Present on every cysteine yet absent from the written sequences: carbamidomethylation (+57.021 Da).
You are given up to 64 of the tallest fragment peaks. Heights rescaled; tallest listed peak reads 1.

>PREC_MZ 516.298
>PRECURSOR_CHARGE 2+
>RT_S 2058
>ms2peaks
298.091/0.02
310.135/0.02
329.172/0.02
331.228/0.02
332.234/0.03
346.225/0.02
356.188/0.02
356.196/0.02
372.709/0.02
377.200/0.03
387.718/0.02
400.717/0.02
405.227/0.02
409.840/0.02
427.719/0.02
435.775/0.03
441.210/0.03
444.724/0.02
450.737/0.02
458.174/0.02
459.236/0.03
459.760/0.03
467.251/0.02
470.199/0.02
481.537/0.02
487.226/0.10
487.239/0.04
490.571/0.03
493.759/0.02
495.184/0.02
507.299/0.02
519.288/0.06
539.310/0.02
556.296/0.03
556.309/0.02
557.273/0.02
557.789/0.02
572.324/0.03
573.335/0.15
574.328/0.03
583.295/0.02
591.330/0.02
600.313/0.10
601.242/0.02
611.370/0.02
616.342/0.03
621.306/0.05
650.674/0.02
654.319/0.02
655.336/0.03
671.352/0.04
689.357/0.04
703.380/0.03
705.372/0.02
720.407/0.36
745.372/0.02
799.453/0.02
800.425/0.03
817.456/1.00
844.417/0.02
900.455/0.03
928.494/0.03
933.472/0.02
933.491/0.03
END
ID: LTPFNQLAK (99%)
Mods: none | Elemental formula: C48H78N12O13 | Calculated mass: 1030.5811 Da | Matched intensity: 61% | Bonds covered: 5 of 8 | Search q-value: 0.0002 | Residues the ladder does not order: N5-Q6, L7-K9
What each peak is: y3 (331.23), y7-NH3++ (400.72), y8++ (459.76), internal PFNQ (487.23), precursor-H2O++ (507.30), y5-NH3 (556.31), y5 (573.34), internal PFNQL (600.31), internal PFNQLA (671.35), y6-NH3 (703.38), y6 (720.41), y7-NH3 (800.43), y7 (817.46)

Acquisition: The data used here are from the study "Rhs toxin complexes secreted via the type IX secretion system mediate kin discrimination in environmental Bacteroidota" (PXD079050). The sample was sourced from Chryseobacterium nematophagum. Sample conditions: material: culture supernatant (secreted proteins); time: overnight culture; extract: TCA precipitation. Cleaved with trypsin. The spectra were recorded on timsTOF HT.